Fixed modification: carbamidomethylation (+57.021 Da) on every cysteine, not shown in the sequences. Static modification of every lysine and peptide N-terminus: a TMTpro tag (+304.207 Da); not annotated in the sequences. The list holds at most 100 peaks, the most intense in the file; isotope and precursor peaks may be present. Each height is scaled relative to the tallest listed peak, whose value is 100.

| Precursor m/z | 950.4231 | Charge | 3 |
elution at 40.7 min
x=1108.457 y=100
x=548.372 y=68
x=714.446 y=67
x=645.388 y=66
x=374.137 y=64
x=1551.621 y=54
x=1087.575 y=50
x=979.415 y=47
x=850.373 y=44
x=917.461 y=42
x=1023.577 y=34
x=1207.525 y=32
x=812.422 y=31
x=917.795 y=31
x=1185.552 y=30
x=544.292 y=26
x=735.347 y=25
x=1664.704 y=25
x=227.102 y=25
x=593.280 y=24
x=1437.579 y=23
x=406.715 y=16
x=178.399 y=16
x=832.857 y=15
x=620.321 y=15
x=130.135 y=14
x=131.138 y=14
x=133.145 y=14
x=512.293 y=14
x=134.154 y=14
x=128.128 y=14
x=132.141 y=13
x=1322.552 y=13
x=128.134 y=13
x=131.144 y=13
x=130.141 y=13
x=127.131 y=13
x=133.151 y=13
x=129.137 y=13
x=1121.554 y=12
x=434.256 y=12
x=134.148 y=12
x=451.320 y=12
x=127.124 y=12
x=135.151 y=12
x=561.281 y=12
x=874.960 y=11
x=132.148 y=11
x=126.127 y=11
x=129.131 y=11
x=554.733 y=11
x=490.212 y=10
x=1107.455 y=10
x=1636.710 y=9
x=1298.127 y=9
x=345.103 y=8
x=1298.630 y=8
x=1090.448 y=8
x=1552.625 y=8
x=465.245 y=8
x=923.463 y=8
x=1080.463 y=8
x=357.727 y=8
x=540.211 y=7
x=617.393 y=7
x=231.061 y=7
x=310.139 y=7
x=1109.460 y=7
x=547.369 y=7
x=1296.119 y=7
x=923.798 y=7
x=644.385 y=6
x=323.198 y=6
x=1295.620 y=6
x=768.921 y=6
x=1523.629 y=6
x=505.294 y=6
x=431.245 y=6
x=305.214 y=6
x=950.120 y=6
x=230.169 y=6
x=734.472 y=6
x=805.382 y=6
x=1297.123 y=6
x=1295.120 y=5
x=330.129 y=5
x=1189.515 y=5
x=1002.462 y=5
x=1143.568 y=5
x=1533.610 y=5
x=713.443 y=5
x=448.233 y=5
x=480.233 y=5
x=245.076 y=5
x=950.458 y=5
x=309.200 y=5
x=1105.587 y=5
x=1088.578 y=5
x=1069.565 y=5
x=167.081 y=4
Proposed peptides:
1. EADDDEEVDDNIPEM[Oxidation]PS[Phospho]PK	99%
Modified residues: oxidation on M15 and phosphorylation on S17
Monoisotopic mass: 2848.2495 Da
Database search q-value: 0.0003
From protein: DNA (cytosine-5)-methyltransferase 1 (DNMT1, P26358)
Organism: Homo sapiens
Measured neutral mass: 2848.247 Da
Residues whose order the peaks leave open: P13-E14, P16-S17
Assignments:
126.13: reporter ion
127.12: reporter ion
127.13: reporter ion
128.13: reporter ion
128.13: reporter ion
129.13: reporter ion
129.14: reporter ion
130.14: reporter ion
130.14: reporter ion
131.14: reporter ion
131.14: reporter ion
132.14: reporter ion
132.15: reporter ion
133.15: reporter ion
133.15: reporter ion
134.15: reporter ion
134.15: reporter ion
135.15: reporter ion
227.10: int. PE
231.06: int. DD
245.08: int. DE
305.21: intact tag
309.20: y3-H3PO4 2+
330.13: int. VDD
345.10: int. DDN
357.73: y4-H3PO4 2+
374.14: int. PEM[Oxidation]
406.72: y4 2+
431.25: y5-H3PO4 2+
434.26: b1
448.23: y5-CH4SO 2+
451.32: y1
480.23: y5 2+
505.29: b2
544.29: y7-H3PO4 2+
548.37: y2
561.28: y7-CH4SO 2+
593.28: y7 2+
617.39: y3-H3PO4
620.32: b3
714.45: y4-H3PO4
735.35: b4
812.42: y4
850.37: b5
979.42: b6
1080.46: a7
1087.58: y7-H3PO4
1088.58: y7-H3PO4 isotope
1090.45: b7-H2O
1108.46: b7
1109.46: b7 isotope
1121.55: y7-CH4SO
1185.55: y7
1189.52: b8-H2O
1207.53: b8
1322.55: b9
1437.58: b10
1523.63: a11
1533.61: b11-H2O
1551.62: b11
1552.63: b11 isotope
1636.71: a12
1664.70: b12

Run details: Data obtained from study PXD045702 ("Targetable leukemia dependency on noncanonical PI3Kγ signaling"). The sample is from Homo sapiens. Recorded for this sample: extract: phosphopeptide enrichment (Fe-NTA). Protein digestion was performed with trypsin. Spectra from Orbitrap Fusion Lumos, fragmentation method HCD.